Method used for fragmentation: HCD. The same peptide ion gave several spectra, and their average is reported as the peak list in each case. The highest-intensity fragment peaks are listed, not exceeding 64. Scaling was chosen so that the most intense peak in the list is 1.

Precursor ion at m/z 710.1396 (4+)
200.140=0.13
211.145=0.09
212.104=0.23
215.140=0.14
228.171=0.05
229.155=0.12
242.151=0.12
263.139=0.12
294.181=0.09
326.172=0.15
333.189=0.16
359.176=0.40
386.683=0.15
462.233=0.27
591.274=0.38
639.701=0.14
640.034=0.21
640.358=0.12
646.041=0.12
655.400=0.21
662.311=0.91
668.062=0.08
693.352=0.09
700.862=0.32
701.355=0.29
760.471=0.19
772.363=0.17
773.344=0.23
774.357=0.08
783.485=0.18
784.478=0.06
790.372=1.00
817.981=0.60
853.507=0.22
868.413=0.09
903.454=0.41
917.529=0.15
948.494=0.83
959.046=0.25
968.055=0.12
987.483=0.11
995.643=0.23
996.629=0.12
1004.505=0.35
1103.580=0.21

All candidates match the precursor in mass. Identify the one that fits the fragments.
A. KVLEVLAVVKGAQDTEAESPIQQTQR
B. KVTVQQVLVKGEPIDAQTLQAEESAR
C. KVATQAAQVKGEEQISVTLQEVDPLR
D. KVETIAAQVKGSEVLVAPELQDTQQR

(B)

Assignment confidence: almost certain
Ion assignments:
b2-NH3+: 211.15
int. TL: 215.14
b2+: 228.17
int. LQ: 242.15
int. PID: 326.17
y3+: 333.19
y7-H2O++: 386.68
y4+: 462.23
y5+: 591.27
b12++: 655.40
y6+: 662.31
b14++: 760.47
y7-H2O+: 772.36
y7-NH3+: 773.34
y7-NH3+ isotope: 774.36
b7+: 783.49
b7+ isotope: 784.48
y7+: 790.37
b15++: 817.98
b16++: 853.51
y8+: 903.45
b17++: 917.53
b18-H2O++: 959.05
b18++: 968.06
y9-NH3+: 987.48
b9+: 995.64
y9+: 1004.51